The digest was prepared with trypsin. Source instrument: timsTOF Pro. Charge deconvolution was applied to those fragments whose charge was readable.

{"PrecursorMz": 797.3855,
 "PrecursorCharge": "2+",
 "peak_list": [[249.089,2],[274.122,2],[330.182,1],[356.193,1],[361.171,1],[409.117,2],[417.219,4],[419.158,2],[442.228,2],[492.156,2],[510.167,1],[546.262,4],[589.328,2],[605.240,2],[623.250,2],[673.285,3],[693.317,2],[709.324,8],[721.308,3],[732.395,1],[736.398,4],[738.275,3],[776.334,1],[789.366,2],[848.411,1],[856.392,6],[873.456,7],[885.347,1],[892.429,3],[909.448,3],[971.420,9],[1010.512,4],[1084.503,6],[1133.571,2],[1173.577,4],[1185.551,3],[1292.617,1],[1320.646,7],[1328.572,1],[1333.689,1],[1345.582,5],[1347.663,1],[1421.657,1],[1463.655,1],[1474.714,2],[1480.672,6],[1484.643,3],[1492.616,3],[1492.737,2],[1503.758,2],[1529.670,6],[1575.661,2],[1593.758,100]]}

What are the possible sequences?
IC(+57.02)FYHHFSVVER
Chance of being right: 99%

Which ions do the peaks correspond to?
y5 = 589.328, y6 = 736.398, y7 = 873.456, y8 = 1010.512, y9 = 1173.577, y10 = 1320.646, y11 = 1480.672, b2 = 274.122, b5 = 721.308, y11-NH3 = 1463.655, a5 = 693.317, precursor = 1593.758

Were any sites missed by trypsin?
No.

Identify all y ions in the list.
y5, y6, y7, y8, y9, y10 and y11.

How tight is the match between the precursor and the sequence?
The expected m/z is 797.3852, making the error +0.4 ppm.

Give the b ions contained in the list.
b2 and b5.